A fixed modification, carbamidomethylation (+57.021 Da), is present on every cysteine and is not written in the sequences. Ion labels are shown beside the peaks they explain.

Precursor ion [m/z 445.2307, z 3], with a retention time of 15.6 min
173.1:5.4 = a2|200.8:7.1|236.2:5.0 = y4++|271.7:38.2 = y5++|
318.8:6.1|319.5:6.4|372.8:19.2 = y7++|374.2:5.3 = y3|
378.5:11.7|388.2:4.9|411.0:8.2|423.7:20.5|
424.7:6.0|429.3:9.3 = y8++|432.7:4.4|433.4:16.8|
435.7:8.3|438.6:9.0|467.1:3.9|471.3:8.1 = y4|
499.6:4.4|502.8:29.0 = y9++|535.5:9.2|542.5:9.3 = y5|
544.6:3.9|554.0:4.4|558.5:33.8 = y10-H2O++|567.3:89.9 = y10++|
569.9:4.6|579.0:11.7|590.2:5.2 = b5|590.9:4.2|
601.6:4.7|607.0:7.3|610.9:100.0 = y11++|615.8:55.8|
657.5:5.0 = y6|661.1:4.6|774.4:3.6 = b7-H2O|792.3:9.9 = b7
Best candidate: LSEM(ox)LSDAPAKR
How sure: 0.99
Mods: oxidation on M4
Formula: C55H96N16O20S
Theoretical neutral mass: 1332.6708 Da
Share of listed intensity explained: 62%
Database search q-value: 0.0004
Source protein: Dihydroorotase (pyrC, A0A1F2PFR4)
Residues: 311-322
Species: Acetobacterium wieringae
Measured neutral mass: 1332.670 Da
Order not fixed by the main ion series: A10-R12

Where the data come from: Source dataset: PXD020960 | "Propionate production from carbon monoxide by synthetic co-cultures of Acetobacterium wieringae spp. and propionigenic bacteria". Species listed for the study: Acetobacterium wieringae and Anaerotignum neopropionicum DSM 3847. Protease for the digest: trypsin. The peptide ions were fragmented by CID; the mass spectrometer was LTQ Orbitrap. Fragment masses are of low resolution, good to about 0.5 m/z.